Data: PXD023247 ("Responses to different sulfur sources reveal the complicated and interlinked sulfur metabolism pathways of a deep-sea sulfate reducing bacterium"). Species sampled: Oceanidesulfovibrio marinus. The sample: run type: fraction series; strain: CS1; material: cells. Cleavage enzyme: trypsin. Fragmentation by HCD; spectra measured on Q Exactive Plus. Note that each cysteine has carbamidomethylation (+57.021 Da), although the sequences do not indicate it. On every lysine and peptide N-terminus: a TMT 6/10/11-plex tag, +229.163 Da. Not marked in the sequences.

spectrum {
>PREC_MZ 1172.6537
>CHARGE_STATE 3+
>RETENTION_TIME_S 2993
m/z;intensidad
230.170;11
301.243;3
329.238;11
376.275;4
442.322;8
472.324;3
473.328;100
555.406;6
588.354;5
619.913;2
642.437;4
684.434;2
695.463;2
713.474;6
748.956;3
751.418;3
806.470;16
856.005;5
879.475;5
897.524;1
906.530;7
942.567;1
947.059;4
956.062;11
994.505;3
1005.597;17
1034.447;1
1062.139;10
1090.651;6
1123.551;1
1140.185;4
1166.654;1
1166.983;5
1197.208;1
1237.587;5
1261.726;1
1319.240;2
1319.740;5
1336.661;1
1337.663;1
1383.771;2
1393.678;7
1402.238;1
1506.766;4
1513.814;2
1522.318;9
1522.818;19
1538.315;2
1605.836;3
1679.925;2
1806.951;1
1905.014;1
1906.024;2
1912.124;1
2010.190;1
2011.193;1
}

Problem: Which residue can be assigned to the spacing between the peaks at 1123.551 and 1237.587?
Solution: They sit 114.036 apart, and that matches asparagine (N) (residue mass 114.043).

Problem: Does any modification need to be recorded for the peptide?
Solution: Negative.

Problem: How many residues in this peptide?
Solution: Residue count: 26.

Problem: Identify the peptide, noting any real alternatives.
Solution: VIISAPAKEEDVTVVLGVNEDQYDPK, 99%

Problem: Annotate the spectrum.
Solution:
473.328 y2
1522.818 b24^2 M+1
1005.597 b15^2
806.470 b11^2
230.170 cleaved tag
329.238 b1
956.062 b14^2
1062.139 b16^2
1522.318 b24^2
442.322 b2
906.530 b13^2
1393.678 y10
555.406 b3
1090.651 b17^2
713.474 b5
1319.740 b21^2 M+1
1237.587 y8
1166.983 p-NH3^3
856.005 b12^2
588.354 y3
879.475 y5
642.437 b4
947.059 b14-H2O^2
1506.766 y11
1140.185 b18^2
376.275 y1
301.243 a1
751.418 y4
1605.836 y12
748.956 b10^2
994.505 y6
1319.240 b21^2
695.463 b5-H2O
684.434 b9^2
1906.024 y15 M+1
619.913 b8^2
1513.814 b24-NH3^2
2011.193 b15 M+1
897.524 b13-H2O^2
1402.238 y21^2
1123.551 y7
1337.663 y9 M+1
1261.726 b20^2
1197.208 b19^2
1905.014 y15
1166.654 p-H2O^3
2010.190 b15
1336.661 y9

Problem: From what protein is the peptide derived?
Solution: Glyceraldehyde-3-phosphate dehydrogenase (gap, A0A6P1ZJK8), residues 120 to 145.

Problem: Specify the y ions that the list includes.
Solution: y1, y2, y3, y4, y5, y6, y7, y8, y9, y10, y11, y12, y15 and y21.

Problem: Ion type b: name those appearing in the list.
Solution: b1, b2, b3, b4, b5, b8, b9, b10, b11, b12, b13, b14, b15, b16, b17, b18, b19, b20, b21 and b24.

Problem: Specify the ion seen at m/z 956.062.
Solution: m/z 956.062: b14^2, the first 14 residues (VIISAPAKEEDVTV), charge 2+.